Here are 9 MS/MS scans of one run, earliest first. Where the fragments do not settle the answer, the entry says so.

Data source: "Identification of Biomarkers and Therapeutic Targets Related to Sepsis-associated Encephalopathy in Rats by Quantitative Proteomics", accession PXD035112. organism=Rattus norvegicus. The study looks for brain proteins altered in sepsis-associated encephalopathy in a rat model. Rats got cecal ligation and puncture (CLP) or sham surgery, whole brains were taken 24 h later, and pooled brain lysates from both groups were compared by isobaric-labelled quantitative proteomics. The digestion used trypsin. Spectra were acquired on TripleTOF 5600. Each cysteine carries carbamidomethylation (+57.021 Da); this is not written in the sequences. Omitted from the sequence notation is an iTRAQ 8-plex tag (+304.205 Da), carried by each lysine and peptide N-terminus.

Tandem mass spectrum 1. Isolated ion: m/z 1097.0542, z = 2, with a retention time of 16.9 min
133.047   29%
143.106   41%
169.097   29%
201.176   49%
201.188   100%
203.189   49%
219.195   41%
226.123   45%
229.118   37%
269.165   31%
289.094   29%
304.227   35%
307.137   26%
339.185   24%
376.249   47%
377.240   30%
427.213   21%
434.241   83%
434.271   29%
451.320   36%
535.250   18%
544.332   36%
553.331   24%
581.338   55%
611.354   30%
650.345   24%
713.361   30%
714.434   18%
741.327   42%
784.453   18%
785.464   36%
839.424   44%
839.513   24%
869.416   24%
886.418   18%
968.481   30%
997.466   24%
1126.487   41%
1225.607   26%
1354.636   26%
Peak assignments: y(1) at 451.320, y(2) at 611.354, y(5) at 968.481, b(4) at 869.416, b(5) at 997.466, b(8) at 1354.636, a(2) at 553.331, a(3) at 713.361
Top hit: EFCQQEVEPMCK (prob. 0.99)
Elemental formula: C79[13C]14H149N23[15N]2O29S3; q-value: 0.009; Measured neutral mass: 2192.094 Da; Order not fixed by the main ion series: E1-Q4, E6-V7, P9-M10

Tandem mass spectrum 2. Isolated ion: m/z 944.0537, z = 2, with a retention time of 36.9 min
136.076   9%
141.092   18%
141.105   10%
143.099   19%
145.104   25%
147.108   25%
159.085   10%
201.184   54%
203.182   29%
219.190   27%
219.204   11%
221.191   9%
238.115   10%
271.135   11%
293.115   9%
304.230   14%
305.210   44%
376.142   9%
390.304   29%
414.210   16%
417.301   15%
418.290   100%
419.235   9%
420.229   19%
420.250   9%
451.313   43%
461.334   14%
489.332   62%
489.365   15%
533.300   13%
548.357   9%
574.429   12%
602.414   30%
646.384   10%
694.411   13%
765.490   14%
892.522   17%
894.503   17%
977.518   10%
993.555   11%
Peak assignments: y(1) at 451.313, y(3) at 694.411, y(5) at 892.522, y(6) at 993.555, b(1) at 418.290, b(2) at 489.332, b(3) at 602.414, b(4) at 765.490, b(5) at 894.503, a(1) at 390.304, a(2) at 461.334, a(3) at 574.429, immonium Y at 136.076, intact tag at 305.210
Top hit: IALYETPTGWK (prob. 0.99)
Elemental formula: C75[13C]14H139N19[15N]2O23; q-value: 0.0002; Measured neutral mass: 1886.093 Da; Order not fixed by the main ion series: P7-T8, G9-W10

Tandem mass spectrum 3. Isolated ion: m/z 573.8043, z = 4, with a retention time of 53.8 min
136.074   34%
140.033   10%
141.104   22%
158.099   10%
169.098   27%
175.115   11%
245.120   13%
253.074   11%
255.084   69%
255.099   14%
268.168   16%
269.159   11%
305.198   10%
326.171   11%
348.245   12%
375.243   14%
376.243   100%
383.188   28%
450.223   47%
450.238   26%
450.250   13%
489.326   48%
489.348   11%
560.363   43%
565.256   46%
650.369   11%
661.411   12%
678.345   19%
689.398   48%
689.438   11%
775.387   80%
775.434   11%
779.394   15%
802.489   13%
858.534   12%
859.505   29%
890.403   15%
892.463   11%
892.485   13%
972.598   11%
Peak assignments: y(1) at 175.115, y(4) at 450.223, y(5) at 565.256, y(6) at 678.345, y(7) at 775.387, y(8) at 890.403, b(1) at 376.243, b(2) at 489.326, b(3) at 560.363, b(4) at 689.398, b(5) at 802.489, b(6) at 859.505, b(7) at 972.598, y(2)-NH3 at 245.120, a(1) at 348.245, a(4) at 661.411, internal-PAVD at 383.188, immonium Y at 136.074
Top hit: AIAELGIYPAVDPLDSTSR (prob. 0.99)
Elemental formula: C95[13C]7H166N25[15N]O33; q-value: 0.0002; Measured neutral mass: 2291.188 Da; Order not fixed by the main ion series: Y8-V11, S16-S18

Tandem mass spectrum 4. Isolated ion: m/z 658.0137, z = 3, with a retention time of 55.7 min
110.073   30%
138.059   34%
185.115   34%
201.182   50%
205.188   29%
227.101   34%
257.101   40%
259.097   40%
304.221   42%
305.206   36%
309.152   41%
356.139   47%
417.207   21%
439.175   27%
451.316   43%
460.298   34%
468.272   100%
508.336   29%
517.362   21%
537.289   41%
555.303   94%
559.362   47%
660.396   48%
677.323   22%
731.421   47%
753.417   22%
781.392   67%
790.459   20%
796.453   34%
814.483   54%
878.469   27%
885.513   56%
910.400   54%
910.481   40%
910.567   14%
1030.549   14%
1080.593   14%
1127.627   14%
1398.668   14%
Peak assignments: y(6) at 660.396, y(8) at 878.469, b(1) at 468.272, b(2) at 555.303, b(4) at 781.392, y(9)-CH4SO at 885.513, y(11)-CH4SO at 1127.627, b(2)-H2O at 537.289, internal-PEE at 356.139
Top hit: YSPEEIAM[Oxidation]ATVTALR (prob. 0.90)
Elemental formula: C79[13C]7H142N21[15N]O28S; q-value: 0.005; Measured neutral mass: 1971.019 Da; Order not fixed by the main ion series: P3-E4, E5-A7, M8-A9, T10-R15

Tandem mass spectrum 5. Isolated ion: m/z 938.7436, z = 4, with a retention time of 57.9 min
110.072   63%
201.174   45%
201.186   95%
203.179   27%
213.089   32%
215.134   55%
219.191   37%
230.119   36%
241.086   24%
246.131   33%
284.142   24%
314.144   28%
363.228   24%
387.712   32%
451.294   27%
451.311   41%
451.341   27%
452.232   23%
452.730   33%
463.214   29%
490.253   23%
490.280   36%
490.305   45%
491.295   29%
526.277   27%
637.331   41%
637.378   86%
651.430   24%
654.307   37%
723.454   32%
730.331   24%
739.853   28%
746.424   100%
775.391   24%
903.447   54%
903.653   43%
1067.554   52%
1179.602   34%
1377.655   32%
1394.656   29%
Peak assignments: y(1) at 451.311, y(3) at 651.430, b(4) 2+ at 387.712, b(5) 2+ at 452.232, b(9) at 1394.656, immonium H at 110.072
Top hit: GQFHEFQESTIGAAFLTQTVCLDDTTVK (prob. 0.60)
Measured neutral mass: 3750.945 Da

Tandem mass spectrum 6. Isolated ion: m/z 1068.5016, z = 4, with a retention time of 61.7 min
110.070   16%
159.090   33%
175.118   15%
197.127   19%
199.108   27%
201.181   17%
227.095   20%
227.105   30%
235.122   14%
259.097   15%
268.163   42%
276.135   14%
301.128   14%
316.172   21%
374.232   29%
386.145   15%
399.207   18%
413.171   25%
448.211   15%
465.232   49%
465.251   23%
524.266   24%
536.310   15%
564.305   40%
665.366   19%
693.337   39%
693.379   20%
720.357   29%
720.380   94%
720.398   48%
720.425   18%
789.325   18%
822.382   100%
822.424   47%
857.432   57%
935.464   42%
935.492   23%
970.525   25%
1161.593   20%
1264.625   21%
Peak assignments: y(1) at 175.118, y(4) at 524.266, y(6) at 720.380, y(7) at 857.432, y(8) at 970.525, y(10) at 1264.625, b(1) at 465.251, b(2) at 564.305, b(4) at 822.382, b(5) at 935.492, b(7) at 1161.593, a(2) at 536.310, a(3) at 665.366, internal-PV at 197.127, internal-PVA at 268.163, internal-FQ at 276.135, internal-WN at 301.128, internal-PVAM at 399.207, immonium H at 110.070, immonium W at 159.090
Top hit: CVEELPEWNFDGSSTFQSEGSNSDMYLHPVAMFR (prob. 0.90)
Elemental formula: C180[13C]7H272N47[15N]O61S3; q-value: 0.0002; Measured neutral mass: 4269.977 Da; Order not fixed by the main ion series: P6-E7, W8-D24, M25-Y26, P29-V30, A31-F33

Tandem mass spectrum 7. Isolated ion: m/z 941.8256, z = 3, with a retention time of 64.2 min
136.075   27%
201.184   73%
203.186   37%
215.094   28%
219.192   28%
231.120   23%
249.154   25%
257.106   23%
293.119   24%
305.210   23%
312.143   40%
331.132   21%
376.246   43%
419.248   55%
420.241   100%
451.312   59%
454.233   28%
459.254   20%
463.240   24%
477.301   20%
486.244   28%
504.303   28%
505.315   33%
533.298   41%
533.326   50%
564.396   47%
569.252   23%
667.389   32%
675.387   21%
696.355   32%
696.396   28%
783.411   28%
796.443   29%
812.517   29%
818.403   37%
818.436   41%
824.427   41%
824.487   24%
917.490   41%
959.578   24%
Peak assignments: y(1) at 451.312, y(2) at 564.396, y(4) at 812.517, y(5) at 959.578, b(1) at 420.241, b(2) at 533.326, b(3) at 696.396, immonium Y at 136.075, intact tag at 305.210
Top hit: DLYQM[Oxidation]SDSQLYEAFTFLK (prob. 0.90)
Elemental formula: C115[13C]14H195N27[15N]2O39S; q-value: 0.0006; Measured neutral mass: 2822.455 Da; Order not fixed by the main ion series: Q4-A13, T15-F16

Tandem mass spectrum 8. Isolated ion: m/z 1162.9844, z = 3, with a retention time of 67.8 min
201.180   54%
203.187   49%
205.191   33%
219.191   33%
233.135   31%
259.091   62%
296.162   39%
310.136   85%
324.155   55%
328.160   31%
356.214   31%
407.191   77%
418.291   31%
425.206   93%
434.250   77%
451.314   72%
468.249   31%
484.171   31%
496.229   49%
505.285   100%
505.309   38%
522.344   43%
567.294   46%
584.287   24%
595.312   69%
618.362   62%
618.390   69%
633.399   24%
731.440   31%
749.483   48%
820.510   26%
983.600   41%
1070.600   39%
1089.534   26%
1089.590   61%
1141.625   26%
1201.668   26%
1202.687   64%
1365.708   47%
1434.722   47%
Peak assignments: y(1) at 451.314, y(2) at 522.344, y(4) at 749.483, y(5) at 820.510, y(7) at 1070.600, y(8) at 1141.625, b(1) at 434.250, b(2) at 505.285, b(3) at 618.362, b(4) at 731.440, b(9) at 1365.708, internal-PPE at 324.155
Top hit: EAILNDEIYCPPETAVLLASYAVQAK (prob. 0.90)
Elemental formula: C143[13C]14H252N36[15N]2O48S; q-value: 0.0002; Measured neutral mass: 3485.931 Da; Order not fixed by the main ion series: N5-Y9, C10-L18, S20-Y21, V23-Q24

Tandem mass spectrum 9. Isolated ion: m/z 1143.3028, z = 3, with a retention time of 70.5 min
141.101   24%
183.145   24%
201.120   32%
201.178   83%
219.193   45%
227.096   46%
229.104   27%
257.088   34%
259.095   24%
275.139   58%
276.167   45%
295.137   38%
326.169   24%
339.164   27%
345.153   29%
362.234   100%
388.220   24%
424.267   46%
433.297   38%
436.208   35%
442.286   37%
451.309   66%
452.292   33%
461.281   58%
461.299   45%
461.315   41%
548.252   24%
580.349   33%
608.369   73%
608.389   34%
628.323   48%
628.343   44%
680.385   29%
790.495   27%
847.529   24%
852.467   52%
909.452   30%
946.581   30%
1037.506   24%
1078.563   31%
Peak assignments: y(2) at 580.349, y(4) at 790.495, y(5) at 847.529, y(5) 2+ at 424.267, y(6) at 946.581, b(1) at 362.234, b(2) at 461.299, b(3) at 608.369, internal-PEV at 326.169
Top hit: GVFPFPEVSQEELSEINQFVGPLEK (prob. 0.90)
Elemental formula: C144[13C]14H243N35[15N]2O47; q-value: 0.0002; Measured neutral mass: 3426.887 Da; Order not fixed by the main ion series: P4-F19, P22-L23, E24-K25